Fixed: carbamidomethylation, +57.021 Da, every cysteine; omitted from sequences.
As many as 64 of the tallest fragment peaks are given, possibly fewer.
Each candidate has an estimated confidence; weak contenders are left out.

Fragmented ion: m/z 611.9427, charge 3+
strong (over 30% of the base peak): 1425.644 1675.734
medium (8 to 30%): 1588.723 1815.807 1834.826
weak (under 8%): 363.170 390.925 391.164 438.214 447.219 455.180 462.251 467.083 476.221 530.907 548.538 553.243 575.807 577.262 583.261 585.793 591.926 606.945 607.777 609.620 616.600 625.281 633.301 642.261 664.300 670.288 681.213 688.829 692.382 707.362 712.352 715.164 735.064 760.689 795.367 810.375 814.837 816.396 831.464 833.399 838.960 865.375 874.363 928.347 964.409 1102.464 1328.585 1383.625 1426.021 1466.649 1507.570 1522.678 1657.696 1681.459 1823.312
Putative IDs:
1. SASYPNIHSDEWGQDK: firm, 99%
Precursor mass error: +5.3 ppm | Matched intensity: 66% | Bond coverage: 8 of 15
Ion assignments:
mz,ion
447.219,y4
633.301,y5
964.409,y8
607.777,y10++
1328.585,y11
1425.644,y12
1588.723,y13
1675.734,y14
1657.696,y14-H2O
865.375,y15-NH3++
391.164,b4-H2O

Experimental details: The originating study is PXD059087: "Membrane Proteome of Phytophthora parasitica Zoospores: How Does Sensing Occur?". The sample derives from Phytophthora nicotianae. Sample conditions: material: zoospore flagella membrane fraction; time: zoospore stage; medium: V8 liquid medium, then 2% water agar for 7 days, zoospores released in water; extract: membrane-enriched (Mem-PER), SDS-PAGE gel band in-gel tryptic digest. Protease for the digest: trypsin. Which instrument? timsTOF Pro.